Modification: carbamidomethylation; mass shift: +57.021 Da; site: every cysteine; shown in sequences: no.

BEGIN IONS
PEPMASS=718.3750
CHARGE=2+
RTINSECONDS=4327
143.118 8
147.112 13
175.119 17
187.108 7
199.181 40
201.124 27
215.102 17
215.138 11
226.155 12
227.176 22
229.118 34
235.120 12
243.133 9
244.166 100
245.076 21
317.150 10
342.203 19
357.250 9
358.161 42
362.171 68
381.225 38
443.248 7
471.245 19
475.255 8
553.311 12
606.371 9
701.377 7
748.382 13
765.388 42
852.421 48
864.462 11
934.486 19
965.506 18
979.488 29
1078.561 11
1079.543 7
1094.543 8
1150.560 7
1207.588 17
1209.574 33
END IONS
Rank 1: LLDELSPDTAPHK
Confidence: 95%
Calculated monoisotopic mass: 1434.7355 Da; Mass error: -0.0 ppm; Matched intensity: 42%; Cleavages seen: 8 of 12; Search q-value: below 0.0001; Stretches of unproven order: P7-D8, T9-A10, P11-H12
Annotated peaks:
* 852.421 = y8+
* 765.388 = y7+
* 358.161 = int LDE
* 199.181 = a2+
* 381.225 = y3+
* 1209.574 = y11+
* 227.176 = b2+
* 471.245 = b4+
* 342.203 = b3+
* 965.506 = y9+
* 147.112 = y1+
* 553.311 = y5+
* 1094.543 = y10+
* 443.248 = a4+

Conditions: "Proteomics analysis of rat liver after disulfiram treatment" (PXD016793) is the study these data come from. In terms of species, the sample is from Rattus norvegicus. Experimental condition: strain: Sprague-Dawley; material: liver; treatment: none (standard diet alone); dose: 0 mg/kg body weight; medium: standard diet; time: 12 weeks. enzyme=trypsin. The instrument was Q Exactive, and the fragmentation method was HCD.